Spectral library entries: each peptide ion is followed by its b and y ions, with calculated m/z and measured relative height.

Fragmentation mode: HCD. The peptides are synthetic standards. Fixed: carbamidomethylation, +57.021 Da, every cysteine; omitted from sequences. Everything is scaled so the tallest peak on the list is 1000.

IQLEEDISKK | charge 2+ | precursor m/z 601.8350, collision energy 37
MZ 147.113 INT 210 y1
MZ 242.150 INT 780 b2
MZ 275.208 INT 220 y2
MZ 355.234 INT 70 b3
MZ 362.240 INT 520 y3
MZ 475.324 INT 300 y4
MZ 590.351 INT 180 y5
MZ 719.393 INT 320 y6
MZ 848.436 INT 430 y7
MZ 961.520 INT 1000 y8
MZ 1089.579 INT 100 y9

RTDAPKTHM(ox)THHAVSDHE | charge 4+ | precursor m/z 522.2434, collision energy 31
MZ 148.060 INT 286 y1
MZ 285.119 INT 286 y2
MZ 373.183 INT 643 b3
MZ 385.711 INT 143 b7++
MZ 397.675 INT 786 y7++
MZ 439.519 INT 143 y11+++
MZ 444.220 INT 571 b4
MZ 454.241 INT 143 b8++
MZ 466.204 INT 71 y8++
MZ 473.202 INT 214 y12+++
MZ 477.230 INT 428 b12+++
MZ 487.178 INT 214 y4
MZ 500.909 INT 357 b13+++
MZ 533.932 INT 143 b14+++
MZ 548.251 INT 143 y14+++
MZ 571.930 INT 357 y15+++
MZ 586.247 INT 500 y5
MZ 590.246 INT 143 y10++
MZ 601.285 INT 1000 b16+++
MZ 646.812 INT 786 b11++
MZ 646.971 INT 71 b17+++
MZ 657.284 INT 571 y6
MZ 658.775 INT 286 y11++
MZ 669.368 INT 286 b6
MZ 709.299 INT 357 y12++
MZ 794.343 INT 143 y7

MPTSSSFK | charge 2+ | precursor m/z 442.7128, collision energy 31
MZ 147.113 INT 100 y1
MZ 229.101 INT 40 b2
MZ 294.181 INT 90 y2
MZ 330.148 INT 30 b3
MZ 377.193 INT 990 y7++
MZ 381.213 INT 70 y3
MZ 468.245 INT 100 y4
MZ 555.277 INT 360 y5
MZ 656.325 INT 710 y6
MZ 753.378 INT 1000 y7

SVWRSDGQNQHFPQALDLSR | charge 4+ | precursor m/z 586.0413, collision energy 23
MZ 187.108 INT 243 b2
MZ 262.151 INT 81 y2
MZ 302.177 INT 135 y5++
MZ 337.695 INT 27 y6++
MZ 375.235 INT 230 y3
MZ 450.251 INT 41 y8++
MZ 490.262 INT 905 y4
MZ 513.908 INT 41 b13+++
MZ 556.594 INT 162 b14+++
MZ 580.273 INT 270 b15+++
MZ 603.346 INT 365 y5
MZ 648.297 INT 41 b11++
MZ 656.993 INT 27 y17+++
MZ 674.383 INT 297 y6
MZ 719.019 INT 1000 y18+++
MZ 721.832 INT 230 b12++
MZ 770.358 INT 81 b13++
MZ 805.905 INT 27 y14++
MZ 834.387 INT 432 b14++
MZ 869.906 INT 771 b15++
MZ 899.495 INT 68 y8
MZ 926.448 INT 27 b16++
MZ 983.961 INT 41 b17++

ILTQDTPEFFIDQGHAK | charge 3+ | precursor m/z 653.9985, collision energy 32
MZ 147.113 INT 330 y1
MZ 218.150 INT 140 y2
MZ 227.175 INT 570 b2
MZ 328.223 INT 90 b3
MZ 355.209 INT 140 y3
MZ 384.704 INT 80 y7++
MZ 412.230 INT 200 y4
MZ 458.238 INT 140 y8++
MZ 531.772 INT 40 y9++
MZ 540.289 INT 450 y5
MZ 571.309 INT 60 b5
MZ 644.820 INT 560 y11++
MZ 655.316 INT 1000 y6
MZ 695.344 INT 170 y12++
MZ 752.857 INT 60 y13++
MZ 768.400 INT 760 y7
MZ 769.409 INT 270 b7
MZ 816.886 INT 80 y14++
MZ 867.410 INT 140 y15++
MZ 898.452 INT 130 b8
MZ 915.468 INT 540 y8
MZ 1045.520 INT 60 b9
MZ 1062.537 INT 410 y9
MZ 1191.579 INT 90 y10
MZ 1192.589 INT 70 b10
MZ 1288.632 INT 620 y11
MZ 1389.680 INT 80 y12
MZ 1504.707 INT 90 y13

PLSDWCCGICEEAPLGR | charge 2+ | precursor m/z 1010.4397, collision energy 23
MZ 175.119 INT 90 y1
MZ 211.144 INT 90 b2
MZ 232.140 INT 210 y2
MZ 298.176 INT 140 b3
MZ 345.224 INT 60 y3
MZ 413.203 INT 380 b4
MZ 442.277 INT 1000 y4
MZ 513.314 INT 410 y5
MZ 599.282 INT 190 b5
MZ 642.357 INT 160 y6
MZ 759.313 INT 150 b6
MZ 771.400 INT 150 y7
MZ 905.371 INT 350 y15++
MZ 919.344 INT 110 b7
MZ 931.430 INT 660 y8
MZ 961.913 INT 120 y16++
MZ 976.365 INT 70 b8
MZ 1044.514 INT 90 y9
MZ 1089.449 INT 400 b9
MZ 1101.536 INT 290 y10
MZ 1249.480 INT 80 b10
MZ 1261.566 INT 500 y11
MZ 1378.522 INT 110 b11
MZ 1421.597 INT 570 y12
MZ 1507.565 INT 210 b12
MZ 1578.602 INT 540 b13
MZ 1607.676 INT 340 y13
MZ 1722.703 INT 180 y14
MZ 1788.739 INT 90 b15
MZ 1809.735 INT 220 y15

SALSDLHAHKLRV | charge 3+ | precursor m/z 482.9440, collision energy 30
MZ 118.086 INT 20 y1
MZ 159.076 INT 240 b2
MZ 272.160 INT 40 b3
MZ 274.187 INT 30 y2
MZ 362.235 INT 20 y6++
MZ 387.271 INT 40 y3
MZ 430.764 INT 130 y7++
MZ 487.306 INT 190 y8++
MZ 515.366 INT 50 y4
MZ 544.820 INT 190 y9++
MZ 588.336 INT 1000 y10++
MZ 644.878 INT 960 y11++
MZ 652.425 INT 110 y5
MZ 680.396 INT 110 y12++
MZ 723.462 INT 130 y6
MZ 860.521 INT 40 y7

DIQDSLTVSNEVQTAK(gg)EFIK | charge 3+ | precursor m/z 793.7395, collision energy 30
MZ 147.113 INT 330 y1
MZ 229.118 INT 660 b2
MZ 260.197 INT 150 y2
MZ 357.177 INT 350 b3
MZ 407.265 INT 280 y3
MZ 472.204 INT 200 b4
MZ 536.308 INT 310 y4
MZ 559.236 INT 210 b5
MZ 589.332 INT 90 y9++
MZ 710.875 INT 100 y11++
MZ 754.391 INT 390 y12++
MZ 778.446 INT 310 y5
MZ 803.925 INT 280 y13++
MZ 849.483 INT 520 y6
MZ 854.449 INT 460 y14++
MZ 872.436 INT 110 b8
MZ 910.991 INT 160 y15++
MZ 950.531 INT 940 y7
MZ 1012.021 INT 220 y17++
MZ 1076.050 INT 130 y18++
MZ 1078.589 INT 1000 y8
MZ 1177.658 INT 450 y9
MZ 1306.700 INT 200 y10
MZ 1420.743 INT 200 y11
MZ 1507.775 INT 460 y12

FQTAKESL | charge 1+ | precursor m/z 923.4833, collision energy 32
MZ 276.134 INT 1000 b2
MZ 377.182 INT 630 b3
MZ 448.219 INT 250 b4
MZ 476.271 INT 750 y4
MZ 547.309 INT 320 y5
MZ 576.314 INT 200 b5
MZ 648.356 INT 300 y6
MZ 705.357 INT 800 b6
MZ 792.389 INT 520 b7

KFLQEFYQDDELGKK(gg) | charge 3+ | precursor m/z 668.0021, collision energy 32
MZ 261.156 INT 410 y1
MZ 276.171 INT 60 b2
MZ 280.182 INT 10 y4++
MZ 323.682 INT 30 b5++
MZ 389.251 INT 540 y2
MZ 397.216 INT 20 b6++
MZ 446.272 INT 1000 y3
MZ 478.747 INT 20 b7++
MZ 517.313 INT 110 b4
MZ 523.759 INT 10 y8++
MZ 559.356 INT 560 y4
MZ 600.290 INT 10 b9++
MZ 605.291 INT 20 y9++
MZ 646.356 INT 500 b5
MZ 688.399 INT 210 y5
MZ 793.424 INT 790 b6
MZ 803.426 INT 280 y6
MZ 807.376 INT 20 y12++
MZ 918.453 INT 500 y7
MZ 956.488 INT 360 b7
MZ 1046.511 INT 80 y8
MZ 1084.546 INT 50 b8
MZ 1199.573 INT 50 b9
MZ 1209.575 INT 40 y9
MZ 1314.600 INT 70 b10
MZ 1443.643 INT 60 b11

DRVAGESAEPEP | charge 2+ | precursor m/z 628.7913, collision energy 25
MZ 116.071 INT 450 y1
MZ 245.113 INT 20 y2
MZ 342.166 INT 540 y3
MZ 393.691 INT 10 b8++
MZ 442.241 INT 20 b4
MZ 458.212 INT 50 b9++
MZ 471.209 INT 20 y4
MZ 506.738 INT 50 b10++
MZ 571.260 INT 60 b11++
MZ 715.337 INT 30 b7
MZ 786.374 INT 100 b8
MZ 915.417 INT 1000 b9
MZ 1012.469 INT 10 b10
MZ 1141.512 INT 520 b11

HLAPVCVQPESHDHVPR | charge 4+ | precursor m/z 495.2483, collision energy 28
MZ 175.119 INT 20 y1
MZ 210.124 INT 10 b4++
MZ 251.150 INT 70 b2
MZ 259.658 INT 30 b5++
MZ 272.172 INT 120 y2
MZ 322.187 INT 160 b3
MZ 339.673 INT 100 b6++
MZ 358.509 INT 50 y9+++
MZ 371.240 INT 40 y3
MZ 380.696 INT 20 y6++
MZ 389.207 INT 20 b7++
MZ 419.240 INT 70 b4
MZ 424.212 INT 100 y7++
MZ 488.733 INT 40 y8++
MZ 508.299 INT 120 y4
MZ 518.309 INT 310 b5
MZ 537.260 INT 1000 y9++
MZ 601.289 INT 30 y10++
MZ 623.326 INT 50 y5
MZ 650.823 INT 90 y11++
MZ 678.339 INT 220 b6
MZ 730.839 INT 60 y12++
MZ 760.385 INT 30 y6
MZ 777.408 INT 90 b7
MZ 847.417 INT 60 y7
MZ 905.466 INT 20 b8
MZ 976.460 INT 20 y8
MZ 1073.512 INT 70 y9

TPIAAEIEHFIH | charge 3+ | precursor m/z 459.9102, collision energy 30
MZ 156.077 INT 645 y1
MZ 199.108 INT 267 b2
MZ 269.161 INT 144 y2
MZ 277.148 INT 133 y4++
MZ 312.192 INT 78 b3
MZ 398.211 INT 267 y6++
MZ 416.229 INT 133 y3
MZ 462.732 INT 111 y7++
MZ 498.251 INT 444 y8++
MZ 533.769 INT 1000 y9++
MZ 553.288 INT 267 y4
MZ 555.285 INT 56 b10++
MZ 590.311 INT 411 y10++
MZ 638.838 INT 67 y11++
MZ 682.331 INT 267 y5
MZ 795.415 INT 189 y6
MZ 924.457 INT 167 y7
MZ 995.495 INT 167 y8
MZ 1066.532 INT 122 y9

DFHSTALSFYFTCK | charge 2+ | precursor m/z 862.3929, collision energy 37
MZ 147.113 INT 220 y1
MZ 307.143 INT 1000 y2
MZ 400.162 INT 960 b3
MZ 408.191 INT 710 y3
MZ 487.194 INT 210 b4
MZ 555.260 INT 400 y4
MZ 588.241 INT 110 b5
MZ 659.278 INT 220 b6
MZ 718.323 INT 220 y5
MZ 772.362 INT 160 b7
MZ 859.394 INT 100 b8
MZ 865.391 INT 90 y6
MZ 952.423 INT 150 y7
MZ 1006.463 INT 50 b9
MZ 1065.507 INT 70 y8
MZ 1136.544 INT 60 y9
MZ 1169.526 INT 40 b10
MZ 1237.592 INT 50 y10
MZ 1324.624 INT 90 y11